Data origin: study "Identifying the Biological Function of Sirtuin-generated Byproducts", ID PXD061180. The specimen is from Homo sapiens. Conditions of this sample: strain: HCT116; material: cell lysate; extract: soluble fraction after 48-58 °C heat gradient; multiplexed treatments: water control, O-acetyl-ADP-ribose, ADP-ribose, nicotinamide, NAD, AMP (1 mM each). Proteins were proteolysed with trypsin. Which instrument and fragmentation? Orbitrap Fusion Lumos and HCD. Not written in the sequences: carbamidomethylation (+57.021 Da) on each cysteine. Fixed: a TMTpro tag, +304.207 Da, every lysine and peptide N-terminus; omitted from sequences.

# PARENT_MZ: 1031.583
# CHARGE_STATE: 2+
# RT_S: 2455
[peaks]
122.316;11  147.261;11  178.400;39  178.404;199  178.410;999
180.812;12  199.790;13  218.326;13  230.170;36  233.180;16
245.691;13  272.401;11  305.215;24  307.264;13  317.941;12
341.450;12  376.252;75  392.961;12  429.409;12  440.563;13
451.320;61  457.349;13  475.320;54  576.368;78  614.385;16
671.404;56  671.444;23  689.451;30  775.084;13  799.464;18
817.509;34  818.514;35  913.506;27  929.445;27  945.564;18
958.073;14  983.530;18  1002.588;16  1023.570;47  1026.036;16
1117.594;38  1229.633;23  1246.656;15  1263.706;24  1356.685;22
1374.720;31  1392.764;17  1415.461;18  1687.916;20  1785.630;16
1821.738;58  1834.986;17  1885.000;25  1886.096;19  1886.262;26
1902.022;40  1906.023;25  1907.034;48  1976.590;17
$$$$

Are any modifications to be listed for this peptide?
None.

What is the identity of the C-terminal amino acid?
Lysine, symbol K.

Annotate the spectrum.
451.320 → y1
614.385 → y2
671.404 → y3
799.464 → y4
913.506 → y5
1117.594 → y7
376.252 → b1
475.320 → b2
576.368 → b3
689.451 → b4
817.509 → b5
945.564 → b6
1002.588 → b7
1263.706 → b9
1356.685 → y9-17
671.444 → b4-18
305.215 → cleaved tag
818.514 → b5 M+1

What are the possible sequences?
* AVTLQQGFNQGYK | almost certain, 99%

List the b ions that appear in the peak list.
b1, b2, b3, b4, b5, b6, b7 and b9.

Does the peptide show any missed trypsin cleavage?
Zero.